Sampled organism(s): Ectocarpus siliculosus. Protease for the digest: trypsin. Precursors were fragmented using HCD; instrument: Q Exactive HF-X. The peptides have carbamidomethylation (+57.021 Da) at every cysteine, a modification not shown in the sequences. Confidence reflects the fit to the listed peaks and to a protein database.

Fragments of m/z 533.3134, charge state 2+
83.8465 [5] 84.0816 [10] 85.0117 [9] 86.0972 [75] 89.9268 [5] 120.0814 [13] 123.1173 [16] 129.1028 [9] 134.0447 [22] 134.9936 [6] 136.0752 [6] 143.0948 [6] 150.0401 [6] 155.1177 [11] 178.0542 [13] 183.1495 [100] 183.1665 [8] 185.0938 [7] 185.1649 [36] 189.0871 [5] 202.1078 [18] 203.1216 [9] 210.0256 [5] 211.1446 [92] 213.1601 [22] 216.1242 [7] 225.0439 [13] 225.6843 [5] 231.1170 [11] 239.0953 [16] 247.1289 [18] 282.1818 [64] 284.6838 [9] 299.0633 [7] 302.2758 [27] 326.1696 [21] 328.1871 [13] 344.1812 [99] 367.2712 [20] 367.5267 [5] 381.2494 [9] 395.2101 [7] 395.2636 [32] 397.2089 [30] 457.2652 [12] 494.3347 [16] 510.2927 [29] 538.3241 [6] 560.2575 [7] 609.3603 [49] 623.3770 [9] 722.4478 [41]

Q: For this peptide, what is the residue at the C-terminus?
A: Residue: aspartate (D).

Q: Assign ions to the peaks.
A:
* 86.0972 = immonium L/I
* 134.0447 = y1
* 183.1495 = int(PL-28)
* 185.1649 = a2
* 211.1446 = int(PL)
* 213.1601 = b2
* 247.1289 = y2
* 282.1818 = int(PLA)
* 326.1696 = y3-18
* 328.1871 = b3
* 344.1812 = y3
* 395.2636 = int(PLAI)
* 397.2089 = int(DPLA)
* 457.2652 = y4
* 510.2927 = y5-18
* 538.3241 = b5
* 609.3603 = b6
* 623.3770 = y6-18
* 722.4478 = b7

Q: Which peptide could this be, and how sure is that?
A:
- VLDPLAIPID (firm)

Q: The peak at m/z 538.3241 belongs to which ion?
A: m/z 538.3241 is assigned as b5, that is, the first 5 residues (VLDPL), charge 1+.

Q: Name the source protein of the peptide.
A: ATP synthase subunit alpha, chloroplastic (atpA, D1J797), residues 106 to 115.